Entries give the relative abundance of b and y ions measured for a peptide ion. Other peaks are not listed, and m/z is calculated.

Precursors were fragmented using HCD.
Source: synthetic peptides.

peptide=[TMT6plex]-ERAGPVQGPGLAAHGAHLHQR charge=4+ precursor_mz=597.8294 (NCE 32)
[175.119 42] [y1]
[258.161 3] [b2²⁺]
[303.178 12] [y2]
[322.190 3] [b4²⁺]
[345.693 17] [y5²⁺]
[381.212 5] [y6²⁺]
[409.723 23] [y7²⁺]
[440.236 33] [y3]
[455.581 3] [y13³⁺]
[478.252 36] [y8²⁺]
[484.280 9] [b7²⁺]
[512.790 15] [b8²⁺]
[513.771 9] [y9²⁺]
[515.314 6] [b2]
[524.293 13] [b14³⁺]
[543.300 23] [b15³⁺]
[549.289 4] [y10²⁺]
[553.320 30] [y4]
[566.979 13] [b16³⁺]
[589.828 73] [b10²⁺]
[612.666 15] [b17³⁺]
[625.335 4] [y19³⁺]
[634.342 6] [y12²⁺]
[646.370 60] [b11²⁺]
[650.360 5] [b18³⁺]
[681.888 100] [b12²⁺]
[690.379 38] [y5]
[696.047 6] [b19³⁺]
[711.379 13] [y14²⁺]
[717.407 93] [b13²⁺]
[761.417 21] [y6]
[785.936 8] [b14²⁺]
[814.447 19] [b15²⁺]
[818.438 80] [y7]
[849.966 12] [b16²⁺]
[955.497 18] [y8]
[1024.574 5] [b8]
[1026.534 8] [y9]
[1097.571 5] [y10]
[1433.806 6] [b13]

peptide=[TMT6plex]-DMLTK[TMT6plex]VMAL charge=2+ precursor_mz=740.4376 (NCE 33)
[203.139 2] [y2]
[345.197 33] [b1]
[476.238 16] [b2]
[524.317 40] [b5²⁺]
[573.852 75] [b6²⁺]
[589.322 15] [b3]
[639.372 100] [b7²⁺]
[674.890 86] [b8²⁺]
[690.369 8] [b4]
[790.506 8] [y5]
[891.553 11] [y6]
[1004.638 8] [y7]
[1135.678 9] [y8]

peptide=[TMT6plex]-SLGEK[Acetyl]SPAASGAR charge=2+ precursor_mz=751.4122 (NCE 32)
[175.119 69] [y1]
[246.156 5] [y2]
[303.178 11] [y3]
[317.202 100] [b1]
[390.210 16] [y4]
[430.286 55] [b2]
[437.248 8] [b6²⁺]
[461.247 10] [y5]
[485.774 3] [b7²⁺]
[487.308 19] [b3]
[521.293 5] [b8²⁺]
[532.284 4] [y6]
[616.350 41] [b4]
[629.337 38] [y7]
[716.369 28] [y8]
[786.456 30] [b5]
[873.488 33] [b6]
[886.474 21] [y9]
[1015.517 5] [y10]
[1041.578 5] [b8]
[1072.538 17] [y11]

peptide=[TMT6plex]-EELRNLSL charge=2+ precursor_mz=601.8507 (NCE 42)
[132.102 21] [y1]
[219.134 31] [y2]
[358.227 7] [y6²⁺]
[359.213 40] [b1]
[379.224 59] [b4²⁺]
[422.748 4] [y7²⁺]
[436.245 31] [b5²⁺]
[488.255 100] [b2]
[492.787 12] [b6²⁺]
[536.303 21] [b7²⁺]
[601.339 40] [b3]
[715.446 48] [y6]
[844.489 18] [y7]
[871.484 3] [b5]